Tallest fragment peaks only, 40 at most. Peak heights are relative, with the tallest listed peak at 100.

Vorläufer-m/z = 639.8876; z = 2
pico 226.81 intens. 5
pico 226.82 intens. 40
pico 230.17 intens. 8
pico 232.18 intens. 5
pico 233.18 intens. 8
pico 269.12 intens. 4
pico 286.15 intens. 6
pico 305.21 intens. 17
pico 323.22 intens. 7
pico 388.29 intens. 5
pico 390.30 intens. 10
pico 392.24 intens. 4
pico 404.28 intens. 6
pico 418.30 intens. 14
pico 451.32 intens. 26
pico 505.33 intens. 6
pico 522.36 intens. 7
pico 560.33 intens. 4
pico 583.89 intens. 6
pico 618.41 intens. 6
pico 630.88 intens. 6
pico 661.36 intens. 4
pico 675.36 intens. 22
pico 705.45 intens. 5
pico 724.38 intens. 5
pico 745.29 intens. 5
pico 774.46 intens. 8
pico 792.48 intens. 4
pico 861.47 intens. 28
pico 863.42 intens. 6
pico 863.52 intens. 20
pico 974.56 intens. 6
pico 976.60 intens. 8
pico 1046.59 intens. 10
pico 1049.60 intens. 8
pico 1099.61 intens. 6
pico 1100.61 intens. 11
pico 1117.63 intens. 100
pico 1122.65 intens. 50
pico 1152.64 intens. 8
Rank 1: [+304.2071]-ISLSSAIQR [moderate]; else [+304.2071]-ISISSAIQR [very low]
These differ only by I and L, which have the same mass.
Explained peaks for the first candidate: {"861.47": "y8", "863.52": "b6", "305.21": "tag ion", "418.30": "b1", "390.30": "a1", "976.60": "b7", "618.41": "b3", "505.33": "b2", "630.88": "precursor-H2O^2", "286.15": "y2-NH3", "705.45": "b4", "792.48": "b5", "661.36": "y6"}

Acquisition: The sample is from Bdellovibrio bacteriovorus HD100. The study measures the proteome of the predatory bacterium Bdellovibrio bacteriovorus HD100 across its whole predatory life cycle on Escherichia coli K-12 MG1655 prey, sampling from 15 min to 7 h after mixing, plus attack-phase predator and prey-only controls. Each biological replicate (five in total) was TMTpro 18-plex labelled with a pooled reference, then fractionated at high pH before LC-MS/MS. Sample conditions: strain: HD100 and K-12 MG1655; material: cell pellet; genotype: wild type; medium: Ca/HEPES buffer. Peptides were generated by digestion with trypsin. The data come from Orbitrap Fusion Lumos.